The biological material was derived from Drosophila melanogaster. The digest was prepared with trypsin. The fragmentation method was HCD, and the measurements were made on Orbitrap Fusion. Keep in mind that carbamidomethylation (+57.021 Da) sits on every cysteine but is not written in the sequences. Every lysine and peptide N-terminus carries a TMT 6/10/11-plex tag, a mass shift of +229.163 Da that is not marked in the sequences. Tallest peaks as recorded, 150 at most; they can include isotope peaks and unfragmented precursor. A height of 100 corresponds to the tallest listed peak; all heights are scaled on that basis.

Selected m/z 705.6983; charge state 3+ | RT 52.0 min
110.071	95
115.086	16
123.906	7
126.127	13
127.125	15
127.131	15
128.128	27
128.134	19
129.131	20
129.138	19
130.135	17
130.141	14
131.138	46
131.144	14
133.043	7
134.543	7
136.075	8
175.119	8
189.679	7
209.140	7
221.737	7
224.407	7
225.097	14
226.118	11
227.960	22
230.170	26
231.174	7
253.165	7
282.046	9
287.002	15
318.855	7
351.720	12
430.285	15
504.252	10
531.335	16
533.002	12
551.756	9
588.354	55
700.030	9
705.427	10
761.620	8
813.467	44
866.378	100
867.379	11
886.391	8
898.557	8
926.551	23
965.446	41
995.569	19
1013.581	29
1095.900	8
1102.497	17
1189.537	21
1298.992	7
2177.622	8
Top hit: SITGPQLSHVGMSSQGSGR, 99%
Precursor mass error: -0.5 ppm | Intensity explained: 79% | Backbone bonds with an ion: 10 of 18 | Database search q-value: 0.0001 | Species: Drosophila melanogaster
Assignments: 866.378 y9+; 110.071 Imm-H; 588.354 b4+; 131.138 reporter ion; 813.467 b6+; 965.446 y10+; 1013.581 b8+; 128.128 reporter ion; 230.170 cleaved tag; 926.551 b7+; 1189.537 y12+; 129.131 reporter ion; 128.134 reporter ion; 129.138 reporter ion; 995.569 b8-H2O+; 1102.497 y11+; 130.135 reporter ion; 531.335 b3+; 430.285 b2+; 127.125 reporter ion; 127.131 reporter ion; 225.097 internal SH; 131.144 reporter ion; 130.141 reporter ion; 126.127 reporter ion; 867.379 y9+ isotope; 226.118 internal PQ; 504.252 y5+; 551.756 y11++; 175.119 y1+; 898.557 a7+; 231.174 cleaved tag isotope